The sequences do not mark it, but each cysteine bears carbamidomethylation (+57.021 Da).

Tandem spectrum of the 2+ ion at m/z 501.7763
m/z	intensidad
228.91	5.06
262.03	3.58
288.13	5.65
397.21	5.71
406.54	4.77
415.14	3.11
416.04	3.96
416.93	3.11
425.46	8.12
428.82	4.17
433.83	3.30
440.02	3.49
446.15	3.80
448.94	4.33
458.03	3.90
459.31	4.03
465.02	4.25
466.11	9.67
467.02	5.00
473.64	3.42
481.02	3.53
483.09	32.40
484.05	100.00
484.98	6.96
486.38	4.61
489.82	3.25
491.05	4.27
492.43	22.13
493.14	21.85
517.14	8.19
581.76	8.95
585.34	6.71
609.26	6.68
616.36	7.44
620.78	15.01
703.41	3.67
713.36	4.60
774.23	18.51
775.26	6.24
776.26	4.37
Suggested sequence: IDASVAALDK
Conf.: 99%
Competing matches: none close
Modified residues: none; Formula: C43H75N11O16; Intensity explained: 21%; Observed mass: 1001.538 Da
Peaks accounted for: b2 (228.91), y2 (262.03), y4 (446.15), p-H2O^2+ (492.43), y5 (517.14), y6 (616.36), y7 (703.41), y8 (774.23), y8 13C (775.26)

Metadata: The sample derives from Ceratopteris richardii. Sample details: run type: fraction series; material: frond extract; extract: native extract, size exclusion chromatography. The digesting enzyme was trypsin. Instrument = Orbitrap Fusion. Fragment m/z values are accurate only to about 0.5.